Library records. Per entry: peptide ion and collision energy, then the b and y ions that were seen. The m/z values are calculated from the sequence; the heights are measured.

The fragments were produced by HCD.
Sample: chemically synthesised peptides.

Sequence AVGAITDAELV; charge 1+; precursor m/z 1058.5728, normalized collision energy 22
    299.171:60 b4
    412.255:130 b5
    513.303:110 b6
    628.330:210 b7
    647.325:190 y6
    699.367:330 b8
    760.409:40 y7
    828.410:999 b9
    831.446:10 y8
    888.467:60 y9
    941.494:999 b10

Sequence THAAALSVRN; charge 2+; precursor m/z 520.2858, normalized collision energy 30
    133.061:130 y1
    239.114:889 b2
    289.162:20 y2
    310.151:330 b3
    381.188:110 b4
    388.230:30 y3
    452.225:90 b5
    454.259:40 b9^2+
    469.762:320 y9^2+
    475.262:120 y4
    588.346:130 y5
    659.383:180 y6
    730.421:500 y7
    801.458:999 y8

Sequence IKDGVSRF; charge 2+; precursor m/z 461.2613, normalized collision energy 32
    166.086:70 y1
    242.186:40 b2
    357.213:20 b3
    404.719:300 y7^2+
    409.219:50 y3
    508.288:30 y4
    565.309:420 y5
    680.336:999 y6
    808.431:140 y7

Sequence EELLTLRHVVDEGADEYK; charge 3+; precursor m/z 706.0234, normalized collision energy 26
    147.113:320 y1
    259.092:679 b2
    310.176:599 y2
    372.177:280 b3
    439.219:80 y3
    496.780:320 b8^2+
    546.314:320 b9^2+
    554.246:40 y4
    595.848:240 b10^2+
    631.288:80 y11^2+
    653.362:120 b11^2+
    682.304:280 y6
    709.339:160 y12^2+
    717.883:160 b12^2+
    765.881:240 y13^2+
    811.347:240 y7
    816.405:999 y14^2+
    839.426:160 b15^2+
    855.493:120 b7
    872.947:719 y15^2+
    903.947:200 b16^2+
    926.374:559 y8
    929.489:559 y16^2+
    985.479:80 b17^2+
    992.552:160 b8
    994.010:40 y17^2+
    1025.442:559 y9
    1124.511:80 y10

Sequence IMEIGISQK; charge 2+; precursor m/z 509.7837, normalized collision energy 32
    147.113:70 y1
    245.132:360 b2
    275.171:110 y2
    362.203:500 y3
    374.174:210 b3
    475.287:70 y4
    532.309:559 y5
    544.280:20 b5
    645.393:500 y6
    774.436:999 y7
    905.476:589 y8

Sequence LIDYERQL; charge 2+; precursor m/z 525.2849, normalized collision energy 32
    132.102:50 y1
    227.175:90 b2
    342.202:30 b3
    416.262:50 y3
    545.304:60 y4
    708.367:240 y5
    823.394:999 y6
    918.468:30 b7
    936.479:160 y7

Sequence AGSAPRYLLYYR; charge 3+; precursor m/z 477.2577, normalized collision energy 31
    129.066:130 b2
    175.119:150 y1
    216.098:60 b3
    251.126:20 y3^2+
    338.182:80 y2
    501.246:230 y3
    523.793:20 y7^2+
    540.289:10 b6
    572.319:829 y8^2+
    607.838:230 y9^2+
    614.330:160 y4
    651.354:759 y10^2+
    679.864:999 y11^2+
    703.352:20 b7
    727.414:40 y5
    816.436:40 b8
    890.477:40 y6
    929.520:10 b9

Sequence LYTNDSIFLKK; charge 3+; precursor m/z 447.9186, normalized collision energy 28
    147.113:198 y1
    268.184:66 y4^2+
    275.208:285 y2
    277.155:187 b2
    324.726:22 y5^2+
    368.242:33 y6^2+
    378.202:22 b3
    388.292:209 y3
    425.755:44 y7^2+
    482.777:230 y8^2+
    492.245:22 b4
    533.301:999 y9^2+
    535.360:692 y4
    598.322:22 b10^2+
    607.272:55 b5
    614.832:516 y10^2+
    648.444:165 y5
    694.304:44 b6
    735.476:263 y6
    850.503:362 y7
    964.546:307 y8
    1065.594:99 y9

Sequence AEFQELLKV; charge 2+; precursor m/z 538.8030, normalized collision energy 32
    118.086:96 y1
    201.087:915 b2
    246.181:831 y2
    348.155:72 b3
    359.265:265 y3
    365.229:12 y6^2+
    438.763:132 y7^2+
    472.349:205 y4
    476.214:48 b4
    503.284:12 y8^2+
    601.392:445 y5
    605.257:96 b5
    718.341:144 b6
    729.451:301 y6
    831.425:72 b7
    876.519:999 y7
    1005.562:72 y8

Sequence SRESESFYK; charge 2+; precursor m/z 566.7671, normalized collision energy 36
    147.113:642 y1
    244.140:59 b2
    310.176:464 y2
    338.648:59 b6^2+
    373.183:24 b3
    457.245:12 y3
    460.215:36 b4
    544.277:71 y4
    589.258:285 b5
    676.290:738 b6
    760.351:24 y6
    823.358:999 b7
    889.394:71 y7
    986.421:238 b8

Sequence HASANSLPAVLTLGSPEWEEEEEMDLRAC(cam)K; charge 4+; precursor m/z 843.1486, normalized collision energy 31
    147.113:120 y1
    209.103:100 b2
    307.143:60 y2
    341.169:140 b7^2+
    378.181:80 y3
    389.696:310 b8^2+
    425.214:360 b9^2+
    474.749:330 b10^2+
    481.215:130 b5
    531.291:140 b11^2+
    534.282:140 y4
    568.247:310 b6
    581.814:130 b12^2+
    647.366:360 y5
    681.331:999 b7
    762.393:140 y6
    778.384:60 b8
    849.421:629 b9
    862.866:170 y13^2+
    893.433:150 y7
    948.490:460 b10
    975.914:619 y15^2+
    980.992:120 b19^2+
    1019.430:110 y16^2+
    1022.476:150 y8
    1047.941:589 y17^2+
    1061.574:130 b11
    1104.483:200 y18^2+
    1151.518:130 y9
    1155.007:170 y19^2+
    1211.549:90 y20^2+
    1280.561:130 y10
    1409.604:70 y11
    1538.646:90 y12

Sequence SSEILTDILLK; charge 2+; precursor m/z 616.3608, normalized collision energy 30
    147.113:100 y1
    175.071:180 b2
    260.197:110 y2
    304.114:509 b3
    373.281:100 y3
    408.265:40 y7^2+
    417.198:210 b4
    486.365:110 y4
    530.282:30 b5
    601.392:150 y5
    702.440:659 y6
    746.357:20 b7
    815.524:999 y7
    859.441:10 b8
    928.608:440 y8
    1057.650:160 y9